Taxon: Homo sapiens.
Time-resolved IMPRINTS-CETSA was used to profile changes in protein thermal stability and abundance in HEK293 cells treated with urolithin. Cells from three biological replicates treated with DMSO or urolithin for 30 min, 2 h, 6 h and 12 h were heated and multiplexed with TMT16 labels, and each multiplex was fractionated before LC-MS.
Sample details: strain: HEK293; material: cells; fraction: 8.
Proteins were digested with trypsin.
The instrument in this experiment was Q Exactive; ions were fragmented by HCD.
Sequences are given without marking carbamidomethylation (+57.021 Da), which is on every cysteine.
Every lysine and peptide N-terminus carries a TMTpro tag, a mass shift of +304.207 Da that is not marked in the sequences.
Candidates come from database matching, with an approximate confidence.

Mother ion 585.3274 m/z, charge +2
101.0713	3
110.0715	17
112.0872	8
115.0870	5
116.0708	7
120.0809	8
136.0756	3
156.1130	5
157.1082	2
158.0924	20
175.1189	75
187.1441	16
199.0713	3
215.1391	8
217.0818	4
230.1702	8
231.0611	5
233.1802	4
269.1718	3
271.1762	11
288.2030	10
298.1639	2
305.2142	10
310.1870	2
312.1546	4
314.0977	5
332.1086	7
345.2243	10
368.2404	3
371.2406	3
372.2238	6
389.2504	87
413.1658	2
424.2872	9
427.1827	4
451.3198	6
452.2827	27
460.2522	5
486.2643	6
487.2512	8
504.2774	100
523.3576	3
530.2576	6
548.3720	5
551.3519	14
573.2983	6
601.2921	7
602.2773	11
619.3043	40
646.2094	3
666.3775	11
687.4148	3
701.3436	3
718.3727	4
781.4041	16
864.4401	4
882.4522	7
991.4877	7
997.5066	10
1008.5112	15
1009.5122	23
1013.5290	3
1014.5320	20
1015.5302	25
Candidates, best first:
1) FVN(deam)DTLR | 0.99
Molecular formula: C46[13C]7H85N11[15N]2O16
Precursor error: -0.9 ppm
Share of listed intensity explained: 72%
Bond coverage: 6 of 6
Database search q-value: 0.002
Organism: Homo sapiens
Measured neutral mass: 1168.640 Da
Residues whose order the peaks leave open: none
Interpreted peaks: 112.0872 (imm. R-NH3) | 120.0809 (imm. F) | 157.1082 (y1-H2O) | 158.0924 (y1-NH3) | 175.1189 (y1) | 187.1441 (internal-TL-CO) | 199.0713 (internal-DT-H2O) | 215.1391 (internal-TL) | 217.0818 (internal-DT) | 231.0611 (internal-N(deam)D) | 271.1762 (y2-NH3) | 288.2030 (y2) | 305.2142 (cleaved tag) | 314.0977 (internal-N(deam)DT-H2O) | 332.1086 (internal-N(deam)DT) | 371.2406 (y3-H2O) | 372.2238 (y3-NH3) | 389.2504 (y3) | 424.2872 (a1) | 452.2827 (b1) | 486.2643 (y4-H2O) | 487.2512 (y4-NH3) | 504.2774 (y4) | 523.3576 (a2) | 551.3519 (b2) | 601.2921 (y5-H2O) | 602.2773 (y5-NH3) | 619.3043 (y5) | 666.3775 (b3) | 701.3436 (y6-NH3) | 718.3727 (y6) | 781.4041 (b4) | 864.4401 (b5-H2O) | 882.4522 (b5)